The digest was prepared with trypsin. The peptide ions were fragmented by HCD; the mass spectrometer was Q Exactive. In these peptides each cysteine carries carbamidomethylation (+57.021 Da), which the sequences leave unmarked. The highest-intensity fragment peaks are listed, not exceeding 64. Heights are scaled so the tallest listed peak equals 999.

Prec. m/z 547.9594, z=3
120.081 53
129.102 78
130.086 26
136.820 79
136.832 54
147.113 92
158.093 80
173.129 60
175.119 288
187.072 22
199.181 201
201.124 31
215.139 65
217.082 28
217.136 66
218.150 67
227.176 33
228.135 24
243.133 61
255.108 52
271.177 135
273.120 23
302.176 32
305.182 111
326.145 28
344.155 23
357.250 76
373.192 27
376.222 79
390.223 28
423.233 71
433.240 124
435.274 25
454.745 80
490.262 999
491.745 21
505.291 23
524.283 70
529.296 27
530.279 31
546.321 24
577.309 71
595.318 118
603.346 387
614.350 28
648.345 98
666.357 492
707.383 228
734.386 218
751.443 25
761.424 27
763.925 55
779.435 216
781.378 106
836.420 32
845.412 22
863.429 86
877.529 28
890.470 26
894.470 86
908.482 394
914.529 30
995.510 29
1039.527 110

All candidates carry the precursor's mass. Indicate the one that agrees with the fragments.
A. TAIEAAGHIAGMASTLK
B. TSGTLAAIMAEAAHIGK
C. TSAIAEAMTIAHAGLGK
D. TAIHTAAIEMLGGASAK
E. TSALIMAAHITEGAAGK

D, peptide TAIHTAAIEMLGGASAK.

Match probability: 99%
Marked peaks:
* 129.102 = y1-18
* 130.086 = y1-17
* 147.113 = y1
* 201.124 = y2-17
* 215.139 = internal IE-28
* 218.150 = y2
* 228.135 = internal LGG
* 243.133 = internal IE
* 273.120 = internal GGAS
* 302.176 = y7^2+
* 305.182 = y3
* 376.222 = y4
* 390.223 = b8^2+
* 423.233 = b4
* 433.240 = y5
* 454.745 = b9^2+
* 490.262 = y6
* 524.283 = b5
* 577.309 = b6-18
* 595.318 = b6
* 603.346 = y7
* 648.345 = b7-18
* 666.357 = b7
* 734.386 = y8
* 751.443 = a8
* 761.424 = b8-18
* 779.435 = b8
* 845.412 = y9-18
* 863.429 = y9
* 890.470 = b9-18
* 908.482 = b9
* 1039.527 = b10